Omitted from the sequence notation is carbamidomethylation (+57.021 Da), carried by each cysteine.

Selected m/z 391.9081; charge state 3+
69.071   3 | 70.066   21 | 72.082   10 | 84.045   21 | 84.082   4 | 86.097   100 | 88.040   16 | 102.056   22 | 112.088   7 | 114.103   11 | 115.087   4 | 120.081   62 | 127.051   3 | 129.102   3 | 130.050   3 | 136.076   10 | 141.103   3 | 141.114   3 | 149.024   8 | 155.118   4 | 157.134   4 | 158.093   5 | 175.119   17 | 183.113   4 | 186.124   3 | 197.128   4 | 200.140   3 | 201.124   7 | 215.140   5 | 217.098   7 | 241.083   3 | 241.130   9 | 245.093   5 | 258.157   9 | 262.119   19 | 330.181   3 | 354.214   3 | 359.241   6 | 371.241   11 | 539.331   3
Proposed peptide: LTRPAYIALR
Probability correct: 0.98
PTMs: none
Formula: C54H92N16O13
Mass error: -0.4 ppm
Intensity explained: 45%
Bond coverage: 5 of 9
Observed mass: 1172.702 Da
Order not shown by the fragments: L1-T2, P4-A5, Y6-I7, A8-L9
Matched peaks: 70.066 (P immonium) | 86.097 (L/I immonium) | 112.088 (R-NH3 immonium) | 136.076 (Y immonium) | 158.093 (y1-NH3) | 175.119 (y1) | 186.124 (b3++) | 197.128 (b2-H2O) | 215.140 (b2) | 258.157 (internal TR) | 354.214 (b3-NH3) | 359.241 (y3) | 371.241 (b3) | 539.331 (b5)

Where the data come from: The enzyme used for digestion was trypsin. Frag. method: HCD.